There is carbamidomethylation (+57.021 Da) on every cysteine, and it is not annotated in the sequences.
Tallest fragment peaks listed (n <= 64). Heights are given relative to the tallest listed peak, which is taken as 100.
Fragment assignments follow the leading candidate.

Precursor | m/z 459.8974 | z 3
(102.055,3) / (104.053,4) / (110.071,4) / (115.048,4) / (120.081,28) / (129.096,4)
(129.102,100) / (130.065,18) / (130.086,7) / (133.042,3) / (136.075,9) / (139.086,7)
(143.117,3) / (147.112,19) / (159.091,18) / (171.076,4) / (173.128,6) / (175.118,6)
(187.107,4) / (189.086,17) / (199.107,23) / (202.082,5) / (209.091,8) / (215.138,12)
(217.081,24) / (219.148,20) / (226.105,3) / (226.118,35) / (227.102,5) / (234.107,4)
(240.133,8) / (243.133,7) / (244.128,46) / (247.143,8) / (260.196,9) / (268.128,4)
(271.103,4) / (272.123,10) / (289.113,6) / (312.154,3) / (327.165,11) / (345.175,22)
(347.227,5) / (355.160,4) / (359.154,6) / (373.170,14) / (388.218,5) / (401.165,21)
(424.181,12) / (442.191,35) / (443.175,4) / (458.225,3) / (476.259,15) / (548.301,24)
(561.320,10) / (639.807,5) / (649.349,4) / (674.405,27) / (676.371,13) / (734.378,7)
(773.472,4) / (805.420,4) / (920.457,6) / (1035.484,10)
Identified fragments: [(147.112, "y(1)"), (260.196, "y(2)"), (347.227, "y(3)"), (548.301, "y(5)"), (734.378, "y(6)"), (920.457, "y(7)"), (1035.484, "y(8)"), (639.807, "y(10)²⁺"), (458.225, "b(4)"), (129.102, "y(1)-H2O"), (130.086, "y(1)-NH3"), (187.107, "a(2)"), (159.091, "W immonium")]
Candidate peptides:
1. VDKDWWSNSLK (prob. 0.90)
Modified residues: none | Calculated monoisotopic mass: 1376.6725 Da | Intensity explained: 28% | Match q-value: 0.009 | Source protein: Uncharacterized protein LOC116290940 isoform X2 (LOC116290940, A0A6P8HMQ2) | Position in protein: 837-847 | Measured neutral mass: 1376.670 Da

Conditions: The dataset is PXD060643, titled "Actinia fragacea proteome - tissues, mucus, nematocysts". Taxonomy: Actinia fragacea. Conditions of this sample: extract: SDT buffer protein extract, trypsin digest. Protein digestion was performed with trypsin. For these measurements the instrument was Q Exactive HF and fragmentation was done by HCD.